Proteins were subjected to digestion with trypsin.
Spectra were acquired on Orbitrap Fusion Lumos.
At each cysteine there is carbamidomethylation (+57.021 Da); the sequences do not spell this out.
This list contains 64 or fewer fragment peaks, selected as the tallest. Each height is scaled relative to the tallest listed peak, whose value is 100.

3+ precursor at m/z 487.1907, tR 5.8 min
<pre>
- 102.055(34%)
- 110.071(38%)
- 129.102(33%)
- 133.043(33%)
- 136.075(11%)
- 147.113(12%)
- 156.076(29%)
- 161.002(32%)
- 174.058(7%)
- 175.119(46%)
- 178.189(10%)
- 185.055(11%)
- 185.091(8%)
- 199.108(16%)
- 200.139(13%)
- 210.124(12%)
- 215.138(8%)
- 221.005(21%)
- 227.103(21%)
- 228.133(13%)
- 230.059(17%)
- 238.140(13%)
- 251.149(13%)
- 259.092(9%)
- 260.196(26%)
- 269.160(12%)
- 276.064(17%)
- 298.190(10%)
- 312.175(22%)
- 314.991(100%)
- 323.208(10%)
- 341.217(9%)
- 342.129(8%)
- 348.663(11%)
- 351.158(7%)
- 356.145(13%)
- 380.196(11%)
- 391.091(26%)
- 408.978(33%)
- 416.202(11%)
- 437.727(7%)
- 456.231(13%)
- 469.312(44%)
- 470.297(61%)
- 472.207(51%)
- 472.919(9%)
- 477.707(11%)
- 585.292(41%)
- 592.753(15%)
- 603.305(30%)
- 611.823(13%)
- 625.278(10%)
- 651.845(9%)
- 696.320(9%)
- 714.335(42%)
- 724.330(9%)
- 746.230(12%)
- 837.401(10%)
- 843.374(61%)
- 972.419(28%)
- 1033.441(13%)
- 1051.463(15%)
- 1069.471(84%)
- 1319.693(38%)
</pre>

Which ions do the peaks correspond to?
y1 +R	175.119
y2 +H	312.175
y3 +C	472.207
y4 +L	585.292
y5 +E	714.335
y6 +E	843.374
y7 +E	972.419
y8 +P	1069.471
y9²⁺ +D	592.753
b2 +CD	276.064
b3 +D	391.091
b6 +PEE	746.230
y5-H2O	696.320
y5-H2O²⁺	348.663
y7-H2O²⁺	477.707
y8-H2O	1051.463
a1	133.043
int DPE	342.129
int PEE	356.145
immonium E	102.055
immonium H	110.071

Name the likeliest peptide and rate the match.
  CDDPEEELCHR, 99%

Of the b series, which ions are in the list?
b2, b3 and b6.

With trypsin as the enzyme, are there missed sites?
Zero missed sites.

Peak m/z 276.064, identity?
The peak at m/z 276.064 comes from b2, that is, the first 2 residues (CD), charge 1+.